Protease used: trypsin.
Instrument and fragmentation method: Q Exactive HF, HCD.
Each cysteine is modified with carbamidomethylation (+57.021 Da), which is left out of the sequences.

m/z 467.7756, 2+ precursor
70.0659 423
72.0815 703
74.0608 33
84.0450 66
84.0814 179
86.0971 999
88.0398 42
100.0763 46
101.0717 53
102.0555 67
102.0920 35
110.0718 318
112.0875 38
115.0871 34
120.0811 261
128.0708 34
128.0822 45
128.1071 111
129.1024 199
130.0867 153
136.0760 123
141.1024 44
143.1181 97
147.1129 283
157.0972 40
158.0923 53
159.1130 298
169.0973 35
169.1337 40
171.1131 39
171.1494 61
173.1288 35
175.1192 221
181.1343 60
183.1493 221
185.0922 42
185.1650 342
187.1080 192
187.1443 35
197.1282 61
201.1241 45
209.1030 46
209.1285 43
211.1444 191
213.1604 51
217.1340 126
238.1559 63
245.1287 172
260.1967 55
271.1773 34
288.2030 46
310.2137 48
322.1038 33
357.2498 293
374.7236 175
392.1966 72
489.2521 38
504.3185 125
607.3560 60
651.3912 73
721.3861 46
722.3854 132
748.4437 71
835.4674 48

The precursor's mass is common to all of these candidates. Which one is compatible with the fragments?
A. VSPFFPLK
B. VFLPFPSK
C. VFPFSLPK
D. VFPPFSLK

Answer: A
b and y ions matched to peaks: 9 for A, 2 for B, 3 for C and 3 for D.

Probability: 99%
Marked peaks: imm. P 70.0659 | imm. V 72.0815 | imm. K-NH3 84.0814 | imm. L/I 86.0971 | imm. F 120.0811 | y1-H2O 129.1024 | y1-NH3 130.0867 | y1 147.1129 | int. SP-CO 157.0972 | a2 159.1130 | b2-H2O 169.0973 | int. PL-CO 183.1493 | int. SP 185.0922 | b2 187.1080 | int. PL 211.1444 | int. PF-CO 217.1340 | int. PF 245.1287 | y2 260.1967 | y3 357.2498 | y6^2+ 374.7236 | int. PFF 392.1966 | int. PFFP 489.2521 | y4 504.3185 | y5 651.3912 | y6 748.4437 | y7 835.4674